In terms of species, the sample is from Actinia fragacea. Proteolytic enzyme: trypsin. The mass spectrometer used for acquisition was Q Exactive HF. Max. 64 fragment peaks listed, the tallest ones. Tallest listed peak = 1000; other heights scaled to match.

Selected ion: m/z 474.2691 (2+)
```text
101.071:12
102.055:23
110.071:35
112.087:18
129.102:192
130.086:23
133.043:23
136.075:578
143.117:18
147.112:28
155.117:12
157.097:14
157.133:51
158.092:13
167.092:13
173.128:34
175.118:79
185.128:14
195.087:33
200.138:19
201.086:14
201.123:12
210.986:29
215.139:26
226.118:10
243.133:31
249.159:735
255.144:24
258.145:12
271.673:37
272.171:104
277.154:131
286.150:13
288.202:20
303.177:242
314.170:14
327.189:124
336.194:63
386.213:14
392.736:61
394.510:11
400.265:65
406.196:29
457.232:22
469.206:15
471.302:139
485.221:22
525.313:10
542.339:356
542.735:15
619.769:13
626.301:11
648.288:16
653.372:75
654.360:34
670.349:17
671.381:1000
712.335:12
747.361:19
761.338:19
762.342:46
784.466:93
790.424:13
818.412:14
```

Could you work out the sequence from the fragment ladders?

The neutral mass calculated from the precursor m/z 474.2691 and charge 2+ is 946.524 Da.

y series, read from the C-terminus, beginning at water plus a proton (19.018):
y1 175.118: +156.100 = R
y2 272.171: +97.053 = P
y3 400.265: +128.094 = K
y4 471.302: +71.037 = A
y5 542.339: +71.037 = A
y6 671.381: +129.042 = E
y7 784.466: +113.085 = L/I
From the last y ion up to MH+: 163.06 = Y

b ladder, starting at 1.007 for a proton, read from the N-terminus:
b2 277.154: +276.147 = a gap, perhaps L/I + Y
b3 406.196: +129.042 = E

The peptide comes out as YIEAAKPR, calculated mass 946.524 Da. The mass differences alone cannot distinguish L from I.

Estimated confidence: 0.99
What each peak is: y6 = 671.38; a2 = 249.16; imm Y = 136.08; y5 = 542.34; y4 = 471.30; b2 = 277.15; y6-18^2+ = 327.19; y2 = 272.17; y7 = 784.47; y1 = 175.12; y6-18 = 653.37; y3 = 400.27; y6^2+ = 336.19; y7^2+ = 392.74; y5^2+ = 271.67; y6-17 = 654.36; int(IE) = 243.13; b3 = 406.20; int(IE-28) = 215.14; y2-17 = 255.14; imm E = 102.06; int(AK) = 200.14; imm R-17 = 112.09; int(IEA) = 314.17; int(EA) = 201.09; y1-17 = 158.09; y5-17 = 525.31